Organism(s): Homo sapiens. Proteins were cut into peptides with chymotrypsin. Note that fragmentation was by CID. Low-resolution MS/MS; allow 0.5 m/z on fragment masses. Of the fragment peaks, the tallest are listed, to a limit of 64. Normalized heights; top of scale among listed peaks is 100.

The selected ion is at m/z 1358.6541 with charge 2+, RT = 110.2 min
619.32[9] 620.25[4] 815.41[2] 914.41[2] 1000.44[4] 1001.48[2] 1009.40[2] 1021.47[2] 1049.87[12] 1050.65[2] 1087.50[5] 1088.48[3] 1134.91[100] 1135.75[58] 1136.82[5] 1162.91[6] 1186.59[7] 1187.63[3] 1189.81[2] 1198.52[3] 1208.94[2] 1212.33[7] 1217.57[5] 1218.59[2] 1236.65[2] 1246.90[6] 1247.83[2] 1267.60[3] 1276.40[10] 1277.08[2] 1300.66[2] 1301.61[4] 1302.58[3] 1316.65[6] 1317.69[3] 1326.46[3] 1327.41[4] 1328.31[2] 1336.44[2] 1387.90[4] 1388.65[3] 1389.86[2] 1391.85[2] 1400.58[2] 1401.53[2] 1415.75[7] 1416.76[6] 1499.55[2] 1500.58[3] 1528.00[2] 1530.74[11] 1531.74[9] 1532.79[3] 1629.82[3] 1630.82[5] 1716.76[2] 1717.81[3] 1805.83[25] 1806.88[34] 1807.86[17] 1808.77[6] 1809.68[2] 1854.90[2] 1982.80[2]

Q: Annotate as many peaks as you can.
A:
y5: 619.32
y5 iso1: 620.25
b7: 815.41
b8: 914.41
y8: 1000.44
y8 iso1: 1001.48
b19++: 1049.87
y9: 1087.50
y9 iso1: 1088.48
y10: 1186.59
y10 iso1: 1187.63
b11: 1217.57
b11 iso1: 1218.59
b23++: 1276.40
y11: 1301.61
y11 iso1: 1302.58
b12: 1316.65
b12 iso1: 1317.69
y12: 1400.58
y12 iso1: 1401.53
b13: 1415.75
b13 iso1: 1416.76
b14: 1530.74
b14 iso1: 1531.74
b15: 1629.82
b16: 1716.76
b16 iso1: 1717.81

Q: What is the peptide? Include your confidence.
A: MISRTPEVTCVVVDVSHEDPEVQF, 0.99